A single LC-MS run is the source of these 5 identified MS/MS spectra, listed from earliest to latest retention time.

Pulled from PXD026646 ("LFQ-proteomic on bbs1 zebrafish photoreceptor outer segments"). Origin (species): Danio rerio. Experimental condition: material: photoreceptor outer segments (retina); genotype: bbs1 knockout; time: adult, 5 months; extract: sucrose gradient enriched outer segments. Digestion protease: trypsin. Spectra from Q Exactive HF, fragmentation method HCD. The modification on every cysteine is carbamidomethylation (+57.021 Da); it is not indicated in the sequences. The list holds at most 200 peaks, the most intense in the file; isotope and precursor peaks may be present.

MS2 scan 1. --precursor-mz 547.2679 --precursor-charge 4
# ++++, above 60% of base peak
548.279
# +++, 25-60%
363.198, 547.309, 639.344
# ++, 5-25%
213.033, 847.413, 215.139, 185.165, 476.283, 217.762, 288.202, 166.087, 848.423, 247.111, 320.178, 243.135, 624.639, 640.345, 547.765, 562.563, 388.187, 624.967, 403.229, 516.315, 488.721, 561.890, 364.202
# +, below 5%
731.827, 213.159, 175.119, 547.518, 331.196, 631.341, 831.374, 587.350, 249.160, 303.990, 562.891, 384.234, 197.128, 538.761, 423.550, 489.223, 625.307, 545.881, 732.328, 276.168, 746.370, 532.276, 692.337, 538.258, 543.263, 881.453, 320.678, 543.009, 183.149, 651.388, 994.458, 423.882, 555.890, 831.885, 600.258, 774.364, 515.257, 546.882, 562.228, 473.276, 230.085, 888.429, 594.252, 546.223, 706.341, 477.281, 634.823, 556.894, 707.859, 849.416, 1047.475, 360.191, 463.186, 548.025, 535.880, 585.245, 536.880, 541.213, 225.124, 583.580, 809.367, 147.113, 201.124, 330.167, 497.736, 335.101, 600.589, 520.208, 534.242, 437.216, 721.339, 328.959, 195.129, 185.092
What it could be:
1. KGEPLDYDGDRSEHAIVER, probability 90%
Interpreted peaks: y1 175.119; y3 403.229; y11+++ 423.550; y11+++ isotope 423.882; y4 516.315; prec-NH3++++ 543.009; prec-NH3++++ isotope 543.263; y5 587.350; y16+++ 624.639; y11++ 634.823; y12++ 692.337; b13++ 731.827; b13++ isotope 732.328; y14++ 831.374

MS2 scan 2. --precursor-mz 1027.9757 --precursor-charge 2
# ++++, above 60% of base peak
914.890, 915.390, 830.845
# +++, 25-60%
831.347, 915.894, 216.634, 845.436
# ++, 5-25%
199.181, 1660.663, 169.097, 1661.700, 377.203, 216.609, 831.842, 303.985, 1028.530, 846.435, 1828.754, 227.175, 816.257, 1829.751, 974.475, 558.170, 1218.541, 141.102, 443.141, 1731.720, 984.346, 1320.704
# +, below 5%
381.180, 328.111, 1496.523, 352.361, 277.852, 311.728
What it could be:
1. IIPAPDDDDEEPSGQVTEK, probability 90%
Interpreted peaks: int(PA-CO) 141.102; int(PA) 169.097; a2 199.181; b2 227.175; int(PDD) 328.111; y3 377.203; int(PAPD) 381.180; int(PDDD) 443.141; int(PDDDD) 558.170; y15++ 830.845; y15++ isotope 831.347; y15++ 2nd isotope 831.842; y8 845.436; y8 isotope 846.435; y17++ 914.890; y17++ isotope 915.390; y17++ 2nd isotope 915.894; y9 974.475; y11 1218.541; y16 1731.720

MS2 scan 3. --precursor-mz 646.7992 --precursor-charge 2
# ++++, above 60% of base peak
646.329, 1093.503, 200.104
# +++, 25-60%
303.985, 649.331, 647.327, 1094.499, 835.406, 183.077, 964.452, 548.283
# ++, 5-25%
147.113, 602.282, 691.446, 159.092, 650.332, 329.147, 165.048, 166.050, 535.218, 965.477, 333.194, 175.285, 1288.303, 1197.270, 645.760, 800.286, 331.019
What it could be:
1. AQEEWTSGAWK, probability 99%
Interpreted peaks: y1 147.113; W immonium 159.092; b2-NH3 183.077; b2 200.104; b3 329.147; y2 333.194; y5 548.283; y10-H2O++ 602.282; y6 649.331; y6 isotope 650.332; y7 835.406; y8 964.452; y9 1093.503; y9 isotope 1094.499

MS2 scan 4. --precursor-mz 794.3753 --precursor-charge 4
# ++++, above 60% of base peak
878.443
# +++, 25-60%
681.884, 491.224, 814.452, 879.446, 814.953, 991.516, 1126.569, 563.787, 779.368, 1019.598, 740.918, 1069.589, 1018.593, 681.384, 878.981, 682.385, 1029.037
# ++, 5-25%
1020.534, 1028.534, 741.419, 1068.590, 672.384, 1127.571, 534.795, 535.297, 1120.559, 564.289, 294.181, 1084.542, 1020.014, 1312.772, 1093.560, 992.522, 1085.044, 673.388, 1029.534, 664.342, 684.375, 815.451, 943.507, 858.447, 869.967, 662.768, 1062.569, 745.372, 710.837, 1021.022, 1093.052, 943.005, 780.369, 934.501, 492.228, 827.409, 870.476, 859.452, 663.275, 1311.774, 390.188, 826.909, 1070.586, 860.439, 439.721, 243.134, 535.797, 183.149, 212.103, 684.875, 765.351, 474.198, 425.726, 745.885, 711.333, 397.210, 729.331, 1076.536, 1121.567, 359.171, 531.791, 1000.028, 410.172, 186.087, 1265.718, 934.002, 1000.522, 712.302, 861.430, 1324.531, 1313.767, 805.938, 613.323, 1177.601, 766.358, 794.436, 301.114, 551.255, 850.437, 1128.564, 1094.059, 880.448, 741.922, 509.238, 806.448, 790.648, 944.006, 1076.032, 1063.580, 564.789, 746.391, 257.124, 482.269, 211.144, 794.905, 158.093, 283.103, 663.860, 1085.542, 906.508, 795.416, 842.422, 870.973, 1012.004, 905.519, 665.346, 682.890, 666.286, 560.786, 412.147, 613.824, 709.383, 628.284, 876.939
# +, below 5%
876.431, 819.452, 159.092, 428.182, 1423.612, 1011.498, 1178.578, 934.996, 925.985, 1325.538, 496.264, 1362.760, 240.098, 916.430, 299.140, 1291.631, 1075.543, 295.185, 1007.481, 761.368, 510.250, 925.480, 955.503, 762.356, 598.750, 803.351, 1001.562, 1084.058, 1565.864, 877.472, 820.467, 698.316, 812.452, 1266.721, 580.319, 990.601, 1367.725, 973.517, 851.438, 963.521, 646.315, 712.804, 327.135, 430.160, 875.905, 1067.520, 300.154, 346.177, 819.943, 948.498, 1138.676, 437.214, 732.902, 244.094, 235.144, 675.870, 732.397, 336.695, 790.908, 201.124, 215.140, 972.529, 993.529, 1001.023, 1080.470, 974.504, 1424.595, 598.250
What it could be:
1. NAAWQHEGWDEVVYYTVPLIQHM[+15.9949]ESR, probability 90%
Interpreted peaks: a2 158.093; W immonium 159.092; b2 186.087; b3-NH3 240.098; b3 257.124; y9-CH4SO++ 531.791; y9++ 563.787; y9++ isotope 564.289; y9++ 2nd isotope 564.789; b10++ 598.250; b10++ isotope 598.750; y10++ 613.323; y10++ isotope 613.824; b11++ 662.768; b11++ isotope 663.275; b12++ 712.302; b12++ isotope 712.804; y12++ 745.372; y13-CH4SO++ 794.905; y6 803.351; y13++ 826.909; y13++ isotope 827.409; y14++ 876.431; y14++ isotope 876.939; y7 916.430; y8-H2O 1011.498; y9-CH4SO 1062.569; y9-CH4SO isotope 1063.580; b9 1080.470; y9 1126.569; y9 isotope 1127.571; b11 1324.531; b11 isotope 1325.538; b12 1423.612
Further peaks fit a co-eluting peptide: AKPSPIDPVIPPVPLGEPPVGFR/3 at m/z 793.79, with y6 672.384; b7 709.383; y8 858.447; b10 1018.593; y10 1068.590; b13 1311.774

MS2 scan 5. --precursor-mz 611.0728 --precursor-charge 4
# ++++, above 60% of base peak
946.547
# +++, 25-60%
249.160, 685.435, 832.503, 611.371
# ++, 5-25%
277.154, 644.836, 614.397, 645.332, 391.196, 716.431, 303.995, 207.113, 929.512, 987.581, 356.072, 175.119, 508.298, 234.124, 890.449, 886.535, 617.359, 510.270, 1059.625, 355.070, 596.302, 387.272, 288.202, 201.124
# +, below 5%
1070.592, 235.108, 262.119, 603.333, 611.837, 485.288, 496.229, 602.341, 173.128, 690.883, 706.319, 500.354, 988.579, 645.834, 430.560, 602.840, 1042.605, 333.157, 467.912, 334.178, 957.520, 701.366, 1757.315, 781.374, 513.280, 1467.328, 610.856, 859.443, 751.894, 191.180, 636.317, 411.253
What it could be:
1. VTDILSFYTLPSTIMNHPVHR, probability 90%
Interpreted peaks: a2 173.128; y1 175.119; b2 201.124; y3 411.253; y12+++ 467.912; y4 508.298; y10++ 596.302; y11-NH3++ 636.317; y11++ 644.836; y11++ isotope 645.332; y11++ 2nd isotope 645.834; y12++ 701.366; y13++ 751.894; y7 890.449
Further peaks fit a co-eluting peptide: YLNFANLVLR/2 at m/z 611.85, with b2 277.154; y2 288.202; y3 387.272; b3 391.196; y4 500.354; y5 614.397; y6 685.435; y7 832.503; y8 946.547; y9 1059.625